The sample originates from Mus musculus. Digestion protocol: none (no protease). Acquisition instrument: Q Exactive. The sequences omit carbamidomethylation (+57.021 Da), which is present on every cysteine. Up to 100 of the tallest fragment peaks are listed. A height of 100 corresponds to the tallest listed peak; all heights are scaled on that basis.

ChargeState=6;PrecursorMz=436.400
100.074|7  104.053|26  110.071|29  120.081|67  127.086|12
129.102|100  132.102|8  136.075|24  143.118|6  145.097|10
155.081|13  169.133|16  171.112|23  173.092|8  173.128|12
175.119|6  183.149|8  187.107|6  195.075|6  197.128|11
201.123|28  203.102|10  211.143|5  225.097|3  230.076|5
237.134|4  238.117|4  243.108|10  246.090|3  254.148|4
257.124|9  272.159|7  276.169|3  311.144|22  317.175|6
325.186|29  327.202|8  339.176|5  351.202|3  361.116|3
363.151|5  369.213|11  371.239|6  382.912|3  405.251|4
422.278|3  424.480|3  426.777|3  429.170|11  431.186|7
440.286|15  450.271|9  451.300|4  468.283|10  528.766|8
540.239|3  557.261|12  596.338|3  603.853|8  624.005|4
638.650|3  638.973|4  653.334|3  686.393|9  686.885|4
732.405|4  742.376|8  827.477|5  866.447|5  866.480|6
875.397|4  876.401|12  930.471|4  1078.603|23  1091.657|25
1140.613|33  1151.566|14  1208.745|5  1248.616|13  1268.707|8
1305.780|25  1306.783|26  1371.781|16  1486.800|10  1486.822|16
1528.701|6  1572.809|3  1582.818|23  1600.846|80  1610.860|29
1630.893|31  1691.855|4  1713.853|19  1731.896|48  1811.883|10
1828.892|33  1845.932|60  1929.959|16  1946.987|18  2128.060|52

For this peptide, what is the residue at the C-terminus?
H (histidine).

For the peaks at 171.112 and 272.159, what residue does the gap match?
Spacing 101.047 -> threonine (T), residue mass 101.048.

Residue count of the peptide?
Number of residues: 24.

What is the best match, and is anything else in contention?
IGTPVQATNMNDFKRVVGKKGESH, 99%

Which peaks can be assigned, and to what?
  243.108 y2 +SH
  429.170 y4 +GE
  557.261 y5 +K
  742.376 y7 +GK
  1371.781 y12
  686.393 y12++
  1486.822 y13 +D
  1600.846 y14 +N
  1731.896 y15 +M
  866.447 y15++
  1845.932 y16 +N
  1946.987 y17 +T
  171.112 b2 +IG
  272.159 b3 +T
  369.213 b4 +P
  468.283 b5 +V
  596.338 b6 +Q
  225.097 y2-H2O
  540.239 y5-NH3
  1078.603 y10-H2O
  603.853 y11-H2O++
  1828.892 y16-NH3
  1929.959 y17-NH3
  2128.060 y19-H2O
  254.148 b3-H2O
  351.202 b4-H2O
  450.271 b5-H2O
  143.118 a2
  440.286 a5
  145.097 int. AT-CO
  155.081 int. AT-H2O
  169.133 int. PV-CO
  173.092 int. AT
  197.128 int. PV
  230.076 int. ND
  246.090 int. NM
  276.169 int. FK
  325.186 int. PVQ
  361.116 int. MND
  371.239 int. GKKG
  104.053 imm. M
  110.071 imm. H
  120.081 imm. F

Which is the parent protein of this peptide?
Thioredoxin-like protein 1 (Txnl1, Q8CDN6), residues 266 to 289.

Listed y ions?
y2, y4, y5, y7, y12, y13, y14, y15, y16 and y17.